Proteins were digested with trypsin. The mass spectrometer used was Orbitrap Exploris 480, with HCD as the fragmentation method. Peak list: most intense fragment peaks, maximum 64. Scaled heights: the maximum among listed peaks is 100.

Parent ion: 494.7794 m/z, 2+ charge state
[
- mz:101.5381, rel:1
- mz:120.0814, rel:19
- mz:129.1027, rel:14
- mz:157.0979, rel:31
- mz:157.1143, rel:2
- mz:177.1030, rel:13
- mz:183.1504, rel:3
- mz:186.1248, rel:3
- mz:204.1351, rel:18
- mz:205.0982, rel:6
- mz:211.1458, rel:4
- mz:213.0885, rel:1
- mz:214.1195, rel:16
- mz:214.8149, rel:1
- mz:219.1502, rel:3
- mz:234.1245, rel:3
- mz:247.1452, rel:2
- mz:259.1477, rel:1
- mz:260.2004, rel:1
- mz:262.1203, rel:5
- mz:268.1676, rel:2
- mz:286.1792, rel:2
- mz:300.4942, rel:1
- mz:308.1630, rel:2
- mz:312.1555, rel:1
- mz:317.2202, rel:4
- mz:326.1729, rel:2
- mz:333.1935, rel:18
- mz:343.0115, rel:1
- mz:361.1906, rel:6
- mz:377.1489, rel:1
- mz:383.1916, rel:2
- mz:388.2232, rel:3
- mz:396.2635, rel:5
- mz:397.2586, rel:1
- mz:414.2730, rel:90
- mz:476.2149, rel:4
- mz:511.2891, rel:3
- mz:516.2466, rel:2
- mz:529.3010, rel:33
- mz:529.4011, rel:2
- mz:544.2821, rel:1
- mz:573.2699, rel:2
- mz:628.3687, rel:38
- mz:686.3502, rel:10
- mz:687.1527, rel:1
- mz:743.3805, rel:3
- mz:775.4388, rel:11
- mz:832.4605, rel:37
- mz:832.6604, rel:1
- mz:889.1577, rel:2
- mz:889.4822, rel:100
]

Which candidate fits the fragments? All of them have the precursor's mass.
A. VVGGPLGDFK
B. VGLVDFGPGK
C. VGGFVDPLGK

Candidate C: VGGFVDPLGK.

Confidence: very strong
Explained peaks:
- immonium F, 120.0814
- a2, 129.1027
- b2, 157.0979
- int GF-28, 177.1030
- int PL-28, 183.1504
- a3, 186.1248
- y2, 204.1351
- int GF, 205.0982
- int PL, 211.1458
- int DP, 213.0885
- b3, 214.1195
- int FV-28, 219.1502
- int FV, 247.1452
- int GGF, 262.1203
- int PLG, 268.1676
- int VDP, 312.1555
- y3, 317.2202
- int DPL, 326.1729
- a4, 333.1935
- b4, 361.1906
- int DPLG, 383.1916
- y7(2+), 388.2232
- y4-18, 396.2635
- y4, 414.2730
- y5-18, 511.2891
- y5, 529.3010
- y6, 628.3687
- y7, 775.4388
- y8, 832.4605
- y9, 889.4822